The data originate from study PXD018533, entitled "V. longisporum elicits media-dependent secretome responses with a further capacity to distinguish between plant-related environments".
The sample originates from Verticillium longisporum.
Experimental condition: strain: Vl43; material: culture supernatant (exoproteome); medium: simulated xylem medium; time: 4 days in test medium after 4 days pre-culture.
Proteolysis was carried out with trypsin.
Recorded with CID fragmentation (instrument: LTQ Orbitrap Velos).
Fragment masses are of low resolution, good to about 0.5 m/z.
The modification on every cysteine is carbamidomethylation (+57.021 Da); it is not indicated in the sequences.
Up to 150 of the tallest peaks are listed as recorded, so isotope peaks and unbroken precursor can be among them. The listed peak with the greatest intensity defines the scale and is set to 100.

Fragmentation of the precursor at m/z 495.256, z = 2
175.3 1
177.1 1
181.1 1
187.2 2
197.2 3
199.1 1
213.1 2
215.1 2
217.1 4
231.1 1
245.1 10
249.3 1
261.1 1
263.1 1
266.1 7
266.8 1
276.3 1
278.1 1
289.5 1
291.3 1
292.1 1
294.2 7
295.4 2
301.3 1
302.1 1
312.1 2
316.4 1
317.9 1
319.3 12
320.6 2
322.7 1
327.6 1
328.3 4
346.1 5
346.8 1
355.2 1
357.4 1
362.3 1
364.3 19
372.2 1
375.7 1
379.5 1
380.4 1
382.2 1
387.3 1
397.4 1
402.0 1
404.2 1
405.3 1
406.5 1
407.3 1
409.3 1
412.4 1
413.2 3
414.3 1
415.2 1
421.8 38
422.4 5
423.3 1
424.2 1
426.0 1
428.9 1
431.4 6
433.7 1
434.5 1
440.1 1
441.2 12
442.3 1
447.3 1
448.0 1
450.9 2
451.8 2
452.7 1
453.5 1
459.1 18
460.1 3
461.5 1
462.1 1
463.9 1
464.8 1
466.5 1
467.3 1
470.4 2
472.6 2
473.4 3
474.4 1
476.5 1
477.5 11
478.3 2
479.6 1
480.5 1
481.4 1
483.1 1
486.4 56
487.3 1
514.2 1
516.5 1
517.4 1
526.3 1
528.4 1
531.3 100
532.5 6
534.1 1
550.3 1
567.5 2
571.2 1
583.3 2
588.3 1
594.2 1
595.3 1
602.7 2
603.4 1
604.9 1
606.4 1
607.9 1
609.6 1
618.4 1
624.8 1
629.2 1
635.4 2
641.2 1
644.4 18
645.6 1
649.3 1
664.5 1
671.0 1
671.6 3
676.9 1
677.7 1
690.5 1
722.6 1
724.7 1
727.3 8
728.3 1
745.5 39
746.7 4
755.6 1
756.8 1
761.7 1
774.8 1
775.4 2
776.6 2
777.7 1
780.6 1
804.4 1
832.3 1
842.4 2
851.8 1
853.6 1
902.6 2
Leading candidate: FPTLPDGSR
Certainty: 99%
Modified residues: none | Molecular formula: C44H68N12O14 | Explained intensity: 70% | Bond coverage: 5 of 8 | Order taken from the database: P5-D6, G7-R9
Explained peaks:
217.1: a2
245.1: b2
266.1: y5^2
319.3: y3
328.3: b3-H2O
346.1: b3
364.3: y7-H2O^2
421.8: y8^2
431.4: a4
441.2: b4-H2O
442.3: b4-H2O isotope
459.1: b4
460.1: b4 isotope
486.4: precursor-H2O^2
531.3: y5
532.5: y5 isotope
644.4: y6
671.6: b6
745.5: y7
746.7: y7 isotope